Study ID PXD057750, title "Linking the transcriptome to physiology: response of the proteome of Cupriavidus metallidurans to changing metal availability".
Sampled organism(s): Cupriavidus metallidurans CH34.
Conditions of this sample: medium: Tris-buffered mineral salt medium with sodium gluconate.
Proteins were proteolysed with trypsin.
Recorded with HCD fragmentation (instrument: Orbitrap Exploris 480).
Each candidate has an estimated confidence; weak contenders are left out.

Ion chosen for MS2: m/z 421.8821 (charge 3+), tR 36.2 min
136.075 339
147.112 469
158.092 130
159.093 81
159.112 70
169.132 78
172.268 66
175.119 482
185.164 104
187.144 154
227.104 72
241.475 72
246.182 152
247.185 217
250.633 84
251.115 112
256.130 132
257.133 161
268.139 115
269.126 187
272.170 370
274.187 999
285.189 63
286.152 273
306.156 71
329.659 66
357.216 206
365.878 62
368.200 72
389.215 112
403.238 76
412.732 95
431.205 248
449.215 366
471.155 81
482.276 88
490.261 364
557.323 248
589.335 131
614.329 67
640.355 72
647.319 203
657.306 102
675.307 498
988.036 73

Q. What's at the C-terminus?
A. R, arginine.

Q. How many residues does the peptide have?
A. 10 residues in total.

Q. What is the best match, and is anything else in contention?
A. ERYPEVTDVR - 0.99

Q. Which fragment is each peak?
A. immonium Y at 136.08, y1-NH3 at 158.09, y1 at 175.12, internal PE at 227.10, b2-H2O at 268.14, b2-NH3 at 269.13, y2 at 274.19, b2 at 286.15, y3 at 389.22, b3-H2O at 431.21, b3 at 449.22, y4 at 490.26, y5 at 589.34, a5 at 647.32, b5-H2O at 657.31, b5 at 675.31

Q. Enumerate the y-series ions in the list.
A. y1, y2, y3, y4 and y5.

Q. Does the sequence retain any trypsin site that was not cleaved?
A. No cut occurred after R2, so the count is 1.